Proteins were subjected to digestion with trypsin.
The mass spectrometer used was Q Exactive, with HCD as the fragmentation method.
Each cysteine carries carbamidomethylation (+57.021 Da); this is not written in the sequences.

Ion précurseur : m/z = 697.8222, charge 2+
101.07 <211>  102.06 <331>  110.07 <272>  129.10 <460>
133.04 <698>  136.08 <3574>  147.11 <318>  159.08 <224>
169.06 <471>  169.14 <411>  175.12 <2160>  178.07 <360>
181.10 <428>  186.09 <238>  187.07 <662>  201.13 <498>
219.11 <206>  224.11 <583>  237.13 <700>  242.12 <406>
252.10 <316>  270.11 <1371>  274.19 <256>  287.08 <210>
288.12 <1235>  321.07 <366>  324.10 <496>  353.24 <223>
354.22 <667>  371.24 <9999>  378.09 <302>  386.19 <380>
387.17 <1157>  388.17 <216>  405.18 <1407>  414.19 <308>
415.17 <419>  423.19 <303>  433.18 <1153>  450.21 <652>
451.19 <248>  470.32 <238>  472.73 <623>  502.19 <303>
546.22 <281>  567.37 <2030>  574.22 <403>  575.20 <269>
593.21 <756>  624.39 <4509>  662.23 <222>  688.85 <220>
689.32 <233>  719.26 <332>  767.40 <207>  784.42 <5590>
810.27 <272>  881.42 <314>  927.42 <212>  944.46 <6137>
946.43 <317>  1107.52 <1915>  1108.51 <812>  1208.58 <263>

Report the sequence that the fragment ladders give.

Precursor m/z = 697.8222, charge = 2+, neutral mass = 1393.630 Da.

Starting from water plus a proton (19.018), the y series reads from the C-terminus:
y1 175.12: +156.10 = R
y2 274.19: +99.07 = V
y3 371.24: +97.05 = P
y4 470.32: +99.08 = V
y5 567.37: +97.05 = P
y6 624.39: +57.02 = G
y7 784.42: +160.03 = C(+57.02)
y8 944.46: +160.04 = C(+57.02)
y9 1107.52: +163.06 = Y
y10 1208.58: +101.06 = T
From the last y ion to the intact peptide (MH+): 186.06 = possibly A + D, or E + G (order not shown)

Here is the b series, read from the N-terminus and starting from a proton (1.007):
b ion 187.07: +186.06 = possibly W, or A + D, or E + G (order not shown)
b ion 288.12: +101.05 = T
b ion 451.19: +163.07 = Y

These singly charged ions give only part of the sequence: [186.06]TYCCGPVPVR.

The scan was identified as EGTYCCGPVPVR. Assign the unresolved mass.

186.06: EG, 186.064 by calculation
Whole peptide: calculated 1393.612 Da, measured 1393.630.

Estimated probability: 99%
What each peak is: 102.06 a1 | 133.04 Imm-C(cam) | 136.08 Imm-Y | 159.08 a2 | 169.06 b2-H2O | 175.12 y1 | 187.07 b2 | 270.11 b3-H2O | 274.19 y2 | 288.12 b3 | 324.10 int(YC) | 354.22 y3-NH3 | 371.24 y3 | 414.19 int(CGPV) | 423.19 a4 | 433.18 b4-H2O | 451.19 b4 | 470.32 y4 | 472.73 y8 2+ | 567.37 y5 | 593.21 b5-H2O | 624.39 y6 | 767.40 y7-NH3 | 784.42 y7 | 810.27 b7-H2O | 927.42 y8-NH3 | 944.46 y8 | 1107.52 y9 | 1208.58 y10